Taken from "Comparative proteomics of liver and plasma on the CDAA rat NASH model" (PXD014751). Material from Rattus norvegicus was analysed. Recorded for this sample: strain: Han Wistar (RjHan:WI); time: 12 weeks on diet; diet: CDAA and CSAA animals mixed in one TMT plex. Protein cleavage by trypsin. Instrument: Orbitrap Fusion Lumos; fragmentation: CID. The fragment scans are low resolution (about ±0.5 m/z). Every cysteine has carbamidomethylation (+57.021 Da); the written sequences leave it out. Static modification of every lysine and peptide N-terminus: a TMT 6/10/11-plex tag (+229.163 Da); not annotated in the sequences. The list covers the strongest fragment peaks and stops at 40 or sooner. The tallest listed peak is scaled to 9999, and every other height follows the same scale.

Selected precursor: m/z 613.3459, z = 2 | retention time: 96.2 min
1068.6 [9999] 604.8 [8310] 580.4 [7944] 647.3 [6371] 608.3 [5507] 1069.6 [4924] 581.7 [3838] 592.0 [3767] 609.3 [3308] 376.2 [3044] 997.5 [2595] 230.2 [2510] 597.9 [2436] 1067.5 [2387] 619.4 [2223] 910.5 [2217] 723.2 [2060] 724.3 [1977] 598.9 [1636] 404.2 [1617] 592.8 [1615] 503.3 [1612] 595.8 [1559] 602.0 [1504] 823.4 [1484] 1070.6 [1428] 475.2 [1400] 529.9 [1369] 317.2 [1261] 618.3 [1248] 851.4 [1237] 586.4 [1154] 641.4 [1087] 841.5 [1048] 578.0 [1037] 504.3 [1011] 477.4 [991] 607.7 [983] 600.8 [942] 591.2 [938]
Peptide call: SSVDMTK (prob. 99%)
Modifications: only the fixed ones
Error: -1.4 ppm
Bond coverage: 5 of 6
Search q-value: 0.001
Observed mass: 1224.677 Da
Explained peaks:
  477.4 y2
  608.3 y3
  317.2 b1
  404.2 b2
  503.3 b3
  618.3 b4
  475.2 a3
  376.2 y1 or a2